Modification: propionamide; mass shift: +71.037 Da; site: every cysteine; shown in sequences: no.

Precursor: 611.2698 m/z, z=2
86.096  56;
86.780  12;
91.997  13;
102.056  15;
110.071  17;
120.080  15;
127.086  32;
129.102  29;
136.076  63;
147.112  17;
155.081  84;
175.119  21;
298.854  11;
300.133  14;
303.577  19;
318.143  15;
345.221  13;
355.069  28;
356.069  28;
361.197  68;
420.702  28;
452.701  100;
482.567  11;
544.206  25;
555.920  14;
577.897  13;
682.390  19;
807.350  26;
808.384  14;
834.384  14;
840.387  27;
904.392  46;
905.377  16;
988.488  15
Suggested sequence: GPYPPSM(+15.99)DWR (confidence 0.98)
Formula: C55H76N14O16S | Calculated monoisotopic mass: 1220.5284 Da | Share of listed intensity explained: 56% | Cleavages seen: 5 of 9 | Precursor neutral mass: 1220.525 Da | Specificity: one end was not made by the enzyme | Stretches of unproven order: G1-P2, P5-D8
Fragment annotation:
86.096  56 none;
86.780  12 none;
91.997  13 none;
102.056  15 none;
110.071  17 none;
120.080  15 none;
127.086  32 a(2);
129.102  29 none;
136.076  63 imm. Y;
147.112  17 none;
155.081  84 b(2);
175.119  21 y(1);
298.854  11 none;
300.133  14 b(3)-H2O;
303.577  19 none;
318.143  15 b(3);
345.221  13 none;
355.069  28 none;
356.069  28 none;
361.197  68 y(2);
420.702  28 y(7)-CH4SO++;
452.701  100 y(7)++;
482.567  11 none;
544.206  25 PPSM(+15.99)D internal;
555.920  14 none;
577.897  13 none;
682.390  19 none;
807.350  26 y(6);
808.384  14 none;
834.384  14 none;
840.387  27 none;
904.392  46 y(7);
905.377  16 none;
988.488  15 none

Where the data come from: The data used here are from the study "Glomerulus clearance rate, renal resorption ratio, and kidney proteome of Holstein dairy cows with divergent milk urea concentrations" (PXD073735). This sample is of Bos taurus origin. The sample: strain: German Holstein; material: kidney cortex and medulla; medium: total mixed ration, 15% crude protein. Cleavage enzyme: trypsin. Instrument used: Q Exactive HF.